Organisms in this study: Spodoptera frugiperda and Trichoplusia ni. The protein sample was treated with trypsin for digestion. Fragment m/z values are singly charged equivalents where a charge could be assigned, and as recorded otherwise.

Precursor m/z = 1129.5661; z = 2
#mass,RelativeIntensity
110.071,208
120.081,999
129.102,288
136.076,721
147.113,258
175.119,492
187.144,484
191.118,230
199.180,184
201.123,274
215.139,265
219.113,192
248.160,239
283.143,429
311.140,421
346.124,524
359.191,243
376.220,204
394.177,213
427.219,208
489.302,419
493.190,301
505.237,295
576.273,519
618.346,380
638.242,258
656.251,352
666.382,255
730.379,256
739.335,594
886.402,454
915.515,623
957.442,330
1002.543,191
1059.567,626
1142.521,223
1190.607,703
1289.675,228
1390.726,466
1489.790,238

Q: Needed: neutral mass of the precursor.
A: Mass (neutral) 2257.118 Da, computed as (m/z − 1.00728) × 2.

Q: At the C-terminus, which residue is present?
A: Lysine, symbol K.

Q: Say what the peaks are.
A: 147.113: y1+, 248.160: y2+, 376.220: y3+, 489.302: y4+, 618.346: y5+, 915.515: y8+, 1002.543: y9+, 1059.567: y10+, 1190.607: y11+, 1289.675: y12+, 1390.726: y13+, 1489.790: y14+, 311.140: b2+, 656.251: b5+, 129.102: y1-H2O+, 359.191: y3-NH3+, 394.177: b3-H2O+, 638.242: b5-H2O+, 283.143: a2+, 201.123: internal VT, 346.124: internal TED, 427.219: internal PSIE, 493.190: internal FTED, 120.081: Imm-F, 136.076: Imm-Y

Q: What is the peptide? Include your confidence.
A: YFTEDIVTVMGSPSIELQTK, near certain

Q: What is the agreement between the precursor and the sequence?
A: The mass error is -0.5 ppm, as the calculated m/z is 1129.5667.